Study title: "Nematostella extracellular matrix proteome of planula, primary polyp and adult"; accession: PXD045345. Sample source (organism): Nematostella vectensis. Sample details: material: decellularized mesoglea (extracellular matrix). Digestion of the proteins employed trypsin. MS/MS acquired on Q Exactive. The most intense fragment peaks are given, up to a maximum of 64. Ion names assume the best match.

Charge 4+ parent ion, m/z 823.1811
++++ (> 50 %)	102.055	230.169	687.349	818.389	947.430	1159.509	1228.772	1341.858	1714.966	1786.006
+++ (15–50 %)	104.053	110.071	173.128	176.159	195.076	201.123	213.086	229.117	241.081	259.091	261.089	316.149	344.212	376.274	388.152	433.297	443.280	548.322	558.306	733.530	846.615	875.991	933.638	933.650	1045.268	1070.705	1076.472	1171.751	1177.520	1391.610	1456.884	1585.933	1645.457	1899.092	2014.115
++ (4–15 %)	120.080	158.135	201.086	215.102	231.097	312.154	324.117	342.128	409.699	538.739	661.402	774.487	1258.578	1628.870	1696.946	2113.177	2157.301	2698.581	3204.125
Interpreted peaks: y1 (376.274); y2 (733.530); y3 (846.615); y4 (933.650); y5 (1070.705); y6 (1171.751); y7 (1228.772); y8 (1341.858); y9 (1456.884); y10 (1585.933); y11 (1714.966); y12 (1786.006); y13 (1899.092); y14 (2014.115); y15 (2113.177); b1 (344.212); b2 (443.280); b3 (558.306); b4 (687.349); b5 (818.389); b6 (947.430); b7 (1076.472); b8 (1177.520); b10 (1391.610); y11-H2O (1696.946); b8-H2O (1159.509); b9-H2O (1258.578); int(TV-CO) (173.128); int(AE) (201.086); int(TV) (201.123); int(ET-H2O) (213.086); int(VD) (215.102); int(DI) (229.117); int(ET) (231.097); int(EE-H2O) (241.081); int(EE) (259.091); int(EM) (261.089); int(TVD) (316.149); E immonium (102.055); M immonium (104.053); H immonium (110.071); whole tag (230.169)
Candidate: (tmt)-NVDEMEETVDIAEEDLGTHSIK(tmt)K(tmt) - confident, 99%
Mods: a TMT 6/10/11-plex tag on the N-terminus, a TMT 6/10/11-plex tag on K22 and a TMT 6/10/11-plex tag on K23 | Molecular formula: C132[13C]12H236N31[15N]3O50S | Monoisotopic mass: 3288.7004 Da | Matched intensity: 83% | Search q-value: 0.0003 | From protein: Uncharacterized protein (NEMVEDRAFT_v1g248510, A7T1G1) | Protein positions: 131-153 | Protein's organism: Nematostella vectensis | Precursor neutral mass: 3288.695 Da